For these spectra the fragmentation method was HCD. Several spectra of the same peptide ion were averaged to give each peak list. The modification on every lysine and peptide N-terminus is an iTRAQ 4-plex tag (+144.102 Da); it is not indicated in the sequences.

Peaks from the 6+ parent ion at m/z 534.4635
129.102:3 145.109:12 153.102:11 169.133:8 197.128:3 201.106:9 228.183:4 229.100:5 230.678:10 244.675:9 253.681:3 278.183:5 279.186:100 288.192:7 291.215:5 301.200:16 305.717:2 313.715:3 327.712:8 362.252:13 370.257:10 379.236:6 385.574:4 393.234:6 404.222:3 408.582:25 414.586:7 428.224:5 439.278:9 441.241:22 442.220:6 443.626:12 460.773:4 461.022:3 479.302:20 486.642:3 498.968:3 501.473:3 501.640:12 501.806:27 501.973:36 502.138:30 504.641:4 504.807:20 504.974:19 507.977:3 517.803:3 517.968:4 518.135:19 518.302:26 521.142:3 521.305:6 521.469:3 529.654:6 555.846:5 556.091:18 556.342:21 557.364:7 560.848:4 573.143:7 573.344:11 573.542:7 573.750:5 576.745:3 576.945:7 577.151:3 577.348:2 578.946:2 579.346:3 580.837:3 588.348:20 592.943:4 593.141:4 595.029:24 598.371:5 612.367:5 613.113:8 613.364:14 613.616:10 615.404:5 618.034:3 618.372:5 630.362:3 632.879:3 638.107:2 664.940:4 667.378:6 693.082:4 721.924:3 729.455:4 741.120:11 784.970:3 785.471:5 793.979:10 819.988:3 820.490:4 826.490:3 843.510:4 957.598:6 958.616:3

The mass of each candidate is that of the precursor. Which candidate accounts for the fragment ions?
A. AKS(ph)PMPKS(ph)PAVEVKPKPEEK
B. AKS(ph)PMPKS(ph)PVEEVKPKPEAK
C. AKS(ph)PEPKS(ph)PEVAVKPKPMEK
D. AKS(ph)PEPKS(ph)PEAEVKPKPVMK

Option: B; peptide: AKS(ph)PMPKS(ph)PVEEVKPKPEAK. The counts of b and y ions that match are 5 for A, 16 for B, 3 for C and 4 for D.

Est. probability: 99%
Peak annotations: 291.215 = y1, 362.252 = y2, 588.348 = y4, 957.598 = y6, 479.302 = y6++, 615.404 = y7++, 664.940 = y8++, 443.626 = y8+++, 729.455 = y9++, 486.642 = y9+++, 793.979 = y10++, 529.654 = y10+++, 843.510 = y11++, 595.029 = y12+++, 244.675 = b2++, 442.220 = b5++, 784.970 = y10-H2O++, 557.364 = b3-H3PO4, 279.186 = b3-H3PO4++, 327.712 = b4-H3PO4++, 393.234 = b5-H3PO4++, 518.135 = parent-H3PO4^6, 598.371 = int. EVKP, 630.362 = int. EEVK, 826.490 = int. PVEEVK, 145.109 = tag ion, 518.302 = parent-H3PO4^6 isotope, 785.471 = y10-H2O++ isotope, 958.616 = y6 isotope